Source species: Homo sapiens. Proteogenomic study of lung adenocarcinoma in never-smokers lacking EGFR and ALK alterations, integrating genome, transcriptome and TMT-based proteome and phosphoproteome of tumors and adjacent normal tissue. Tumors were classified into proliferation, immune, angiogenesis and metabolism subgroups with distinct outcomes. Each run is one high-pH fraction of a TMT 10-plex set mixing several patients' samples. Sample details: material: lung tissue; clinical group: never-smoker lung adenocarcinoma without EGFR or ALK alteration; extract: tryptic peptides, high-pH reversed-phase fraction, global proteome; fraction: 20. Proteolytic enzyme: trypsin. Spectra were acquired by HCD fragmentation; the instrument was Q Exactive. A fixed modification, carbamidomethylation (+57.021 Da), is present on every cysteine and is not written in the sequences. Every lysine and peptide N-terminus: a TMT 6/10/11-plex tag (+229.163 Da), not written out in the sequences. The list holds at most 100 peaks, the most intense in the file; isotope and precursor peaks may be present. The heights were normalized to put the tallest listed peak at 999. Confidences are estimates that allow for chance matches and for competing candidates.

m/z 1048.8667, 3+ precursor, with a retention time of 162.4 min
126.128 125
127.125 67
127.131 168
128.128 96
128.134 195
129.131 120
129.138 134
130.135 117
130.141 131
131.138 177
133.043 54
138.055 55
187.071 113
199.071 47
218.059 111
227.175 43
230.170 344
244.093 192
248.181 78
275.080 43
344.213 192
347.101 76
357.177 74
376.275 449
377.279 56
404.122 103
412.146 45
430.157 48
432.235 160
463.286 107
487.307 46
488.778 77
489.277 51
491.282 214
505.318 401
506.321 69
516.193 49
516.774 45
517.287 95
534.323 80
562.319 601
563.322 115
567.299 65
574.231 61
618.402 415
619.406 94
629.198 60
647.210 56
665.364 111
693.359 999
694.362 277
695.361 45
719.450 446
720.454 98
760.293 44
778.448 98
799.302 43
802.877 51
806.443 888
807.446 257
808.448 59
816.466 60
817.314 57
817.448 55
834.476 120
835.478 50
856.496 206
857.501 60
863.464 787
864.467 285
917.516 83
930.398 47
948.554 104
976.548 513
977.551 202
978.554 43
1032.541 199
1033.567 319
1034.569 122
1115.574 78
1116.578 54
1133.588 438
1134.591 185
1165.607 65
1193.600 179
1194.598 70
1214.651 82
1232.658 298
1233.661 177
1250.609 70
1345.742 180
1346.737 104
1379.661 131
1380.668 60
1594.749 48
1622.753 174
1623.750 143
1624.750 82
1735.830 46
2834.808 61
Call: NFAMIGLGCGEGGEIIVTDM(+15.99)DTIEK (very likely, 90%)
Modifications: oxidation on M20
Chemical formula: C129[13C]8H224N30[15N]2O45S3
Calculated monoisotopic mass: 3143.5595 Da
Explained intensity: 88%
Protein's organism: Homo sapiens
Measured neutral mass: 3143.578 Da
Residues whose order the peaks leave open: G10-E11, G12-E14, I16-M20
Fragment annotation:
- 376.28: y1
- 505.32: y2
- 618.40: y3
- 719.45: y4
- 834.48: y5
- 344.21: b1
- 491.28: b2
- 562.32: b3
- 693.36: b4
- 806.44: b5
- 863.46: b6
- 976.55: b7
- 1033.57: b8
- 1193.60: b9
- 1379.66: b11
- 1622.75: b14
- 1735.83: b15
- 487.31: y2-18
- 816.47: y5-18
- 817.45: y5-17
- 917.52: y6-64
- 1032.54: y7-64
- 1133.59: y8-64
- 1232.66: y9-64
- 1345.74: y10-64
- 463.29: a2
- 534.32: a3
- 665.36: a4
- 778.45: a5
- 948.55: a7
- 1165.61: a9
- 1594.75: a14
- 187.07: internal GE
- 218.06: internal GC
- 227.18: internal II
- 244.09: internal GEG
- 275.08: internal GCG
- 347.10: internal CGE
- 357.18: internal GGEI
- 404.12: internal GCGE
- 133.04: imm(C(cam))
- 230.17: cleaved tag
- 126.13: reporter
- 127.13: reporter
- 127.13: reporter
- 128.13: reporter
- 128.13: reporter
- 129.13: reporter
- 129.14: reporter
- 130.14: reporter
- 130.14: reporter
- 131.14: reporter
- 377.28: y1 M+1
- 506.32: y2 M+1
- 563.32: b3 M+1
- 619.41: y3 M+1
- 694.36: b4 M+1
- 695.36: b4 M+2
- 720.45: y4 M+1
- 807.45: b5 M+1
- 808.45: b5 M+2
- 835.48: y5 M+1
- 864.47: b6 M+1
- 977.55: b7 M+1
- 978.55: b7 M+2
- 1034.57: b8 M+1
- 1134.59: y8-64 M+1
- 1194.60: b9 M+1
- 1233.66: y9-64 M+1
- 1346.74: y10-64 M+1
- 1380.67: b11 M+1
- 1623.75: b14 M+1
- 1624.75: b14 M+2